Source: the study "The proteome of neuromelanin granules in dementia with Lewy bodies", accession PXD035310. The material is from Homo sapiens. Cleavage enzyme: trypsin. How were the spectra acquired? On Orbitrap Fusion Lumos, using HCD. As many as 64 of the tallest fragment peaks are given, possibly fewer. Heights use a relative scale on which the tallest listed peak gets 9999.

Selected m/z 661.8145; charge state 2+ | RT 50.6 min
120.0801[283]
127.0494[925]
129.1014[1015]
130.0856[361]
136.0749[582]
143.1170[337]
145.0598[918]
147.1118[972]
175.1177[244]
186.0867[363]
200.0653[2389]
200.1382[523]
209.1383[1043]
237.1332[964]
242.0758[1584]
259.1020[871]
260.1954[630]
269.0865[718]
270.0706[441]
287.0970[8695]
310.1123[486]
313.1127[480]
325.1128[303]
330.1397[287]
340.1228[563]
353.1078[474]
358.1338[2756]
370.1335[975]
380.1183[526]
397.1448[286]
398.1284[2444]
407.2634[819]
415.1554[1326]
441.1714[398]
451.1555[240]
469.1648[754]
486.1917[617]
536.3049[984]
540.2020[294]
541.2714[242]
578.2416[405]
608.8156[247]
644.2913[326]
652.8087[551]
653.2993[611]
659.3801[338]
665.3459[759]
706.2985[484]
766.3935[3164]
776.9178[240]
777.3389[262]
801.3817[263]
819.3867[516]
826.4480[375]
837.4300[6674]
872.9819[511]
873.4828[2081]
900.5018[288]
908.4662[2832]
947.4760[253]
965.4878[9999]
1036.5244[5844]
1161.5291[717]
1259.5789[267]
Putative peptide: D(cam)NAGAATEEFIK
Est. probability: 45%
Alternatives: (cam)-DNAGAATEEFIK - 10%
The site of the modification is ambiguous.
Annotation (top candidate):
120.0801[283] <Imm-F>
127.0494[925] <?>
129.1014[1015] <y1-18>
130.0856[361] <y1-17>
136.0749[582] <?>
143.1170[337] <?>
145.0598[918] <a1>
147.1118[972] <y1>
175.1177[244] <?>
186.0867[363] <internal NA>
200.0653[2389] <?>
200.1382[523] <?>
209.1383[1043] <?>
237.1332[964] <?>
242.0758[1584] <?>
259.1020[871] <a2>
260.1954[630] <y2>
269.0865[718] <b2-18>
270.0706[441] <b2-17>
287.0970[8695] <b2>
310.1123[486] <?>
313.1127[480] <?>
325.1128[303] <?>
330.1397[287] <a3>
340.1228[563] <b3-18>
353.1078[474] <?>
358.1338[2756] <b3>
370.1335[975] <?>
380.1183[526] <?>
397.1448[286] <b4-18>
398.1284[2444] <b4-17>
407.2634[819] <y3>
415.1554[1326] <b4>
441.1714[398] <?>
451.1555[240] <?>
469.1648[754] <b5-17>
486.1917[617] <b5>
536.3049[984] <y4>
540.2020[294] <b6-17>
541.2714[242] <?>
578.2416[405] <?>
608.8156[247] <?>
644.2913[326] <?>
652.8087[551] <p-18^2>
653.2993[611] <p-17^2>
659.3801[338] <?>
665.3459[759] <y5>
706.2985[484] <?>
766.3935[3164] <y6>
776.9178[240] <?>
777.3389[262] <?>
801.3817[263] <?>
819.3867[516] <?>
826.4480[375] <?>
837.4300[6674] <y7>
872.9819[511] <?>
873.4828[2081] <?>
900.5018[288] <?>
908.4662[2832] <y8>
947.4760[253] <y9-18>
965.4878[9999] <y9>
1036.5244[5844] <y10>
1161.5291[717] <?>
1259.5789[267] <?>